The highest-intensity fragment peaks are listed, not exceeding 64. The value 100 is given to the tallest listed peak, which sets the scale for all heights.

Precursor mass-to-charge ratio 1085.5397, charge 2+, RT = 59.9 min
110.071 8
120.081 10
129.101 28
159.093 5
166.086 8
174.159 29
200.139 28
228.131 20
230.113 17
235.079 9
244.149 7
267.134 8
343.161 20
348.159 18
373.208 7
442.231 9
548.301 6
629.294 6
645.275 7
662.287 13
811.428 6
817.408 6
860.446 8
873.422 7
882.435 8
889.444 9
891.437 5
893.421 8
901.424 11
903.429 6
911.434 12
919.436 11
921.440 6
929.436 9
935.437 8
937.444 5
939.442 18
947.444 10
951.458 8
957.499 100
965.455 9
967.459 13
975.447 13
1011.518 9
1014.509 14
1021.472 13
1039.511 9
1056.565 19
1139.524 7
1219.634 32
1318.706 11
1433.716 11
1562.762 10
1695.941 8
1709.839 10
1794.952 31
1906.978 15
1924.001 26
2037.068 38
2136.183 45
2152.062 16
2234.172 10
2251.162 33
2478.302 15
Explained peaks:
- 120.081: imm(F)
- 235.079: b2
- 348.159: b3
- 860.446: y8
- 951.458: b8
- 957.499: y9
- 1056.565: y10
- 1219.634: y11
- 1318.706: y12
- 1433.716: y13
- 1562.762: y14
- 1709.839: y15
Best hit: M[+15.9949]SILFEDVYVPGSETPTLR (prob. 0.99)
Chemical formula: C97H152N22O32S | Theoretical neutral mass: 2169.0664 Da | Mass error: -0.7 ppm | Matched intensity: 26% | Backbone bonds with an ion: 10 of 18 | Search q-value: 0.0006 | Measured neutral mass: 2169.065 Da | Stretches of unproven order: M1-S2, G12-R19

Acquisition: Enzyme used for proteolysis: trypsin.